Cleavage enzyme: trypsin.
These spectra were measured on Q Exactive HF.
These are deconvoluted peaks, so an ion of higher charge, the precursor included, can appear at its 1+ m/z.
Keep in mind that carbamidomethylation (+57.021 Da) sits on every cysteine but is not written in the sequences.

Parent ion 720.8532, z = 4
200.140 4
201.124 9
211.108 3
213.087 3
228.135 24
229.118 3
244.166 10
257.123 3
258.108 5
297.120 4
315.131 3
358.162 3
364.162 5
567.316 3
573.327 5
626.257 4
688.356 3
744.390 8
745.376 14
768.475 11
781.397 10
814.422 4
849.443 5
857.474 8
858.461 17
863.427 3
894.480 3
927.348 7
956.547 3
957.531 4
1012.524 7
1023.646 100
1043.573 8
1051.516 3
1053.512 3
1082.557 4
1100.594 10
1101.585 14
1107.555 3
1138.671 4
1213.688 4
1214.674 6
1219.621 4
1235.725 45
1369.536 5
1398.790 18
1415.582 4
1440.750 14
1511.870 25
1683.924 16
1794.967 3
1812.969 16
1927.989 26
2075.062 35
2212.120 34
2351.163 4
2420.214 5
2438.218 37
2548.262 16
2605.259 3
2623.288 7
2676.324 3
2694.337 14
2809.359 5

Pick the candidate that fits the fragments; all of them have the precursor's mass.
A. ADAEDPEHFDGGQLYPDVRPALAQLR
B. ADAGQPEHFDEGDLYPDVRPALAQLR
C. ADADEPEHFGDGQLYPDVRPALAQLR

B, i.e. ADAGQPEHFDEGDLYPDVRPALAQLR. Matched b and y ions stand at 11 for A, 19 for B and 11 for C.

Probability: 0.99
Explained peaks: 1023.65 [y9], 1235.73 [y11], 2438.22 [y21], 2075.06 [y18], 2212.12 [y19], 1927.99 [y17], 1511.87 [y13], 1398.79 [y12], 1683.92 [y15], 1812.97 [y16], 2548.26 [y22-H2O], 2694.34 [y24], 768.48 [y7], 201.12 [int. DL-CO], 2623.29 [y23], 1369.54 [b13], 2809.36 [y25], 364.16 [int. PEH], 258.11 [b3], 2420.21 [y21-H2O], 297.12 [b4-H2O], 1219.62 [y21++], 626.26 [int. PEHFD], 1138.67 [y10], 229.12 [int. DL], 213.09 [int. PD], 1794.97 [y16-H2O], 257.12 [int. AGQ], 2676.32 [y24-H2O], 315.13 [b4]